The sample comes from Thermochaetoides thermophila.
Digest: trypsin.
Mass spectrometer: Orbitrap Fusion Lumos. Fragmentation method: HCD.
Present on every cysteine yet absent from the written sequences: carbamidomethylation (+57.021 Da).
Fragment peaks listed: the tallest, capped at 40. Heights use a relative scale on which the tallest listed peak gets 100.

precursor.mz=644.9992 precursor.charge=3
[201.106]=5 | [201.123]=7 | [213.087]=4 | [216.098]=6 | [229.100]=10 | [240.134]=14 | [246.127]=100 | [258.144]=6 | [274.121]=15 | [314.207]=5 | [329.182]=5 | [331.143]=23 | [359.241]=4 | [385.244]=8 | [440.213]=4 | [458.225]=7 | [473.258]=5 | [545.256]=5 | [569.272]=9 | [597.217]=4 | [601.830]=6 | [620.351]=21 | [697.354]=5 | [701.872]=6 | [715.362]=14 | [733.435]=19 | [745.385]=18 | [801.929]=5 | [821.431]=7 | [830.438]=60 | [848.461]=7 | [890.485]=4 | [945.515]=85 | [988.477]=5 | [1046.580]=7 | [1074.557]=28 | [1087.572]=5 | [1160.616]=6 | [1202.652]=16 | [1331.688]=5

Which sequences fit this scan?
- CIGLSAEKEPDIFNAIR (prob. 99%)

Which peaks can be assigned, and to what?
internal-LS 201.123; internal-PD 213.087; internal-EK-H2O 240.134; a2 246.127; internal-EK 258.144; b2 274.121; internal-AEK 329.182; b3 331.143; y3 359.241; internal-AEKE 458.225; y8++ 473.258; y10++ 601.830; y5 620.351; y12++ 701.872; y6 733.435; y13++ 745.385; y14++ 801.929; y15-H2O++ 821.431; y15++ 830.438; y7 848.461; y8 945.515; b9 988.477; y9 1074.557; y10 1202.652; y11 1331.688

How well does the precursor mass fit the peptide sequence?
Calculated m/z: 644.9998; error: -0.9 ppm.

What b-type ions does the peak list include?
b2, b3 and b9.

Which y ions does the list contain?
y3, y5, y6, y7, y8, y9, y10, y11, y12, y13, y14 and y15.